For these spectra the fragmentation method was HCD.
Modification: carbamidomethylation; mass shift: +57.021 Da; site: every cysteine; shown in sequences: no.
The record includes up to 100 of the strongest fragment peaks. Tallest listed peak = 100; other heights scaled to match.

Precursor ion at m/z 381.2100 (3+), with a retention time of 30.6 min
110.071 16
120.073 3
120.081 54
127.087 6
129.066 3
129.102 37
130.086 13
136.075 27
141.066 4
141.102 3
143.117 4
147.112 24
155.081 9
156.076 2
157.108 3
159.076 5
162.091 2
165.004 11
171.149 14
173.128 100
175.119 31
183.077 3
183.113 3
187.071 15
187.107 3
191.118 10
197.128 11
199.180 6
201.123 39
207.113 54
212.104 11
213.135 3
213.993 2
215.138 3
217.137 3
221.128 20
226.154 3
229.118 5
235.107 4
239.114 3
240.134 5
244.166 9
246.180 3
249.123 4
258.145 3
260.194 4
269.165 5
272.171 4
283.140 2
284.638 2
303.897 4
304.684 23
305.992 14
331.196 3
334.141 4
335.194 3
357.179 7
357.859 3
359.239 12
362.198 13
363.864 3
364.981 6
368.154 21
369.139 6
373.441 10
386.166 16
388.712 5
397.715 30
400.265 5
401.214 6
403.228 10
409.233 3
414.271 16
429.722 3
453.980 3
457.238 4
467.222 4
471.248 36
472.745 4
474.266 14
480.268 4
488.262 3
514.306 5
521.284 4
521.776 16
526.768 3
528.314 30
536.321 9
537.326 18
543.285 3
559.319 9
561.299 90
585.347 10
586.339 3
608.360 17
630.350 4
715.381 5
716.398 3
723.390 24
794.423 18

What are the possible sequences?
VTFADAHRPK, highly likely

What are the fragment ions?
110.071 -> immonium H; 120.081 -> immonium F; 129.102 -> y1-H2O; 130.086 -> y1-NH3; 147.112 -> y1; 159.076 -> int AD-CO; 173.128 -> a2; 183.113 -> b2-H2O; 187.071 -> int AD; 201.123 -> b2; 221.128 -> int TF-CO; 226.154 -> y2-H2O; 244.166 -> y2; 249.123 -> int TF; 269.165 -> y4++; 304.684 -> y5++; 334.141 -> int FAD; 362.198 -> y6++; 388.712 -> y7-H2O++; 397.715 -> y7++; 400.265 -> y3; 401.214 -> b4-H2O; 471.248 -> y8++; 521.776 -> y9++; 537.326 -> y4; 608.360 -> y5; 723.390 -> y6; 794.423 -> y7

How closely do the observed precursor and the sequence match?
Theory gives m/z 381.2086; the error is then +3.7 ppm.

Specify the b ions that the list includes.
b2.

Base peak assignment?
Identity of m/z 173.128: a2 - the first 2 residues (VT), charge 1+, minus CO.

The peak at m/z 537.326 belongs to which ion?
The m/z 537.326 peak is y4, meaning the last 4 residues (HRPK), charge 1+.